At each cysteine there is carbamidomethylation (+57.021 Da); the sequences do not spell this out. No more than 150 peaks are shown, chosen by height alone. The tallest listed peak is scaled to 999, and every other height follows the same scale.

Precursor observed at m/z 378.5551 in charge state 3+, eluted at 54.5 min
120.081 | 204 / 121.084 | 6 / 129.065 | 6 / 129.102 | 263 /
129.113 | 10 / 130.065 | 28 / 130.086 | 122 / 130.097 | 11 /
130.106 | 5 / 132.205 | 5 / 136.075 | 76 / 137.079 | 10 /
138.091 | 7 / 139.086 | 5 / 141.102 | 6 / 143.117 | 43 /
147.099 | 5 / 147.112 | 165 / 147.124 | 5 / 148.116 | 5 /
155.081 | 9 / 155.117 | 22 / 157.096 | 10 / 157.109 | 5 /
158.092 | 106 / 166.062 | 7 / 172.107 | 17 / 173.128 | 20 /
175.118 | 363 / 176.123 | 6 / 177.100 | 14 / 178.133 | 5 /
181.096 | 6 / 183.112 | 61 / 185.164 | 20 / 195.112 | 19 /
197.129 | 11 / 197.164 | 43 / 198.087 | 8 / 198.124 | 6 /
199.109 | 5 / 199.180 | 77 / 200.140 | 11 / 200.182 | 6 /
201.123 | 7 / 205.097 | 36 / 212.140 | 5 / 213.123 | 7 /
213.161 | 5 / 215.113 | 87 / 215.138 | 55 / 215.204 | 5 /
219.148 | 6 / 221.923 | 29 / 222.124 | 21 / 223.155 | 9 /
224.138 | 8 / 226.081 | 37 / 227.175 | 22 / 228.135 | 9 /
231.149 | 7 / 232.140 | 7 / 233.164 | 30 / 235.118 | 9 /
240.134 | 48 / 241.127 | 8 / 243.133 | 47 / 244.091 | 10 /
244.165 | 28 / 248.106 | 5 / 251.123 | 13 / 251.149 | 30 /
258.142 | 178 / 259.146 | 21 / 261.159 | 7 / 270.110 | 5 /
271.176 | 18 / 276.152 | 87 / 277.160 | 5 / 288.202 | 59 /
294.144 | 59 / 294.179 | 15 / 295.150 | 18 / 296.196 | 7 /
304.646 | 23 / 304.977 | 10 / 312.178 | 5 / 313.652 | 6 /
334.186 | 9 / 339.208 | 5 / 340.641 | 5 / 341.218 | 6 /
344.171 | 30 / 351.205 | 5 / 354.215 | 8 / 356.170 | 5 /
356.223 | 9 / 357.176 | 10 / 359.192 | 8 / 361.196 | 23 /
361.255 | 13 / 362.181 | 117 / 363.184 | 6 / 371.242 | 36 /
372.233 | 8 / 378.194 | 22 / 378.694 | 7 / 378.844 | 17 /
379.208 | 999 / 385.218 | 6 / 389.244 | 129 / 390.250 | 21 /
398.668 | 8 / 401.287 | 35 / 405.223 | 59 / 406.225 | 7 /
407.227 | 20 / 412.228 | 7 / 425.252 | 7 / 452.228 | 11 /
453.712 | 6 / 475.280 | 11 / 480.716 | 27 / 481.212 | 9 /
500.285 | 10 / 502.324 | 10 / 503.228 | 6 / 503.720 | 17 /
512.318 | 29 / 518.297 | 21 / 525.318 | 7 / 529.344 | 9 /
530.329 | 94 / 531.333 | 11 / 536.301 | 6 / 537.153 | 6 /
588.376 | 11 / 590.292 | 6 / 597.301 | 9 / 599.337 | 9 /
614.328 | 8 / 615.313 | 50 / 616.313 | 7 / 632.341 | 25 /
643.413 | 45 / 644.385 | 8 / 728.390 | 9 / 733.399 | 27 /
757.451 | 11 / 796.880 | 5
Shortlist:
1. KFLENLLEK (prob. 98%)
Modified residues: none; Formula: C53H88N12O15; Monoisotopic mass: 1132.6492 Da; Intensity explained: 28%; Bonds covered: 5 of 8; Protein match: DnaJ heat shock protein family (Hsp40) member C13 (Dnajc13, D4AFX7); Residues: 506-514; Precursor neutral mass: 1132.643 Da
Matched peaks:
120.081  immonium F
121.084  immonium F isotope
129.102  y1-H2O
130.086  y1-NH3
147.112  y1
148.116  y1 isotope
258.142  y2-H2O
259.146  y2-H2O isotope
276.152  y2
341.218  int(NLL)
357.176  int(LEN)
361.255  a3
371.242  b3-H2O
372.233  b3-NH3
389.244  y3
390.250  y3 isotope
500.285  b4-H2O
502.324  y4
518.297  b4
599.337  y5-NH3
614.328  b5-H2O
615.313  b5-NH3
616.313  b5-NH3 isotope
632.341  b5
728.390  b6-NH3

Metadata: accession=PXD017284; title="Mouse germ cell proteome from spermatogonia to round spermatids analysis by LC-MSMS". The analysed material came from Mus musculus. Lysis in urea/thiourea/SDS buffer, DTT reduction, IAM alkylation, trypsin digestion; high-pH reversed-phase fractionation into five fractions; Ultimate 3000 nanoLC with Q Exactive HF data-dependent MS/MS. Sample details: material: male germ cells; fraction: fraction 4. Digestion was done with trypsin. Fragmentation by HCD; spectra measured on Q Exactive HF.